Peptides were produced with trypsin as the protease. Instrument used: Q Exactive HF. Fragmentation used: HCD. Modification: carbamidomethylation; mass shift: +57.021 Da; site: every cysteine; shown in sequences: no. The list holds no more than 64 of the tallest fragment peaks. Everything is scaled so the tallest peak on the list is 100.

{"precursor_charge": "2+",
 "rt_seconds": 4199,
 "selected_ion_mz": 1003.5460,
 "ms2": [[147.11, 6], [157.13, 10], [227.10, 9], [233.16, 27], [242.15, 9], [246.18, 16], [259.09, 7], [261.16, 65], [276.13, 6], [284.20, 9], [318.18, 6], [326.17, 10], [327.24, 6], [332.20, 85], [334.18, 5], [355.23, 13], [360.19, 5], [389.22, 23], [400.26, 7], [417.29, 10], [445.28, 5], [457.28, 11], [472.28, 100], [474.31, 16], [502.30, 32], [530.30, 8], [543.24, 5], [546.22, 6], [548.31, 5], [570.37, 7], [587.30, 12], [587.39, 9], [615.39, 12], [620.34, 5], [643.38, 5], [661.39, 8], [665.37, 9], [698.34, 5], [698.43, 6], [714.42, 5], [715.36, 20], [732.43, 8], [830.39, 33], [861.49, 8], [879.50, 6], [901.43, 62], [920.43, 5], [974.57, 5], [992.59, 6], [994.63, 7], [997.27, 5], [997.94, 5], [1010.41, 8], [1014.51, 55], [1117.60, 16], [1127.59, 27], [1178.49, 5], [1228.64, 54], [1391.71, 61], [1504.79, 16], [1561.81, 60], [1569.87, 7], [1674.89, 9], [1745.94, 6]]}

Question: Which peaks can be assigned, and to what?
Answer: 147.11 -> y1 | 227.10 -> internal PE | 233.16 -> a2 | 242.15 -> internal AIG | 246.18 -> y2 | 261.16 -> b2 | 284.20 -> internal IGL | 326.17 -> internal PEV | 332.20 -> b3 | 334.18 -> internal GLY | 355.23 -> internal AIGL | 389.22 -> internal FAIG | 417.29 -> a4 | 445.28 -> b4 | 472.28 -> y4 | 474.31 -> a5 | 502.30 -> b5 | 587.30 -> y5 | 587.39 -> a6 | 615.39 -> b6 | 698.34 -> y6-17 | 715.36 -> y6 | 830.39 -> y7 | 861.49 -> b8-18 | 879.50 -> b8 | 901.43 -> y8 | 974.57 -> b9-18 | 992.59 -> b9 | 1014.51 -> y9 | 1127.59 -> y10 | 1228.64 -> y11 | 1391.71 -> y12 | 1504.79 -> y13 | 1561.81 -> y14 | 1674.89 -> y15 | 1745.94 -> y16

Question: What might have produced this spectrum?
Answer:
1) LFAIGLYTLLADQDPEVK - confident, 99%

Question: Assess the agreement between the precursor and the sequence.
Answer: Using the theoretical m/z of 1003.5459, one obtains an error of +0.1 ppm.

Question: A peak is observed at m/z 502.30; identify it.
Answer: m/z 502.30: b5, the first 5 residues (LFAIG), charge 1+.

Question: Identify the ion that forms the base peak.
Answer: For m/z 472.28, the assignment is y4: the last 4 residues (PEVK), charge 1+.

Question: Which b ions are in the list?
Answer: b2, b3, b4, b5, b6, b8 and b9.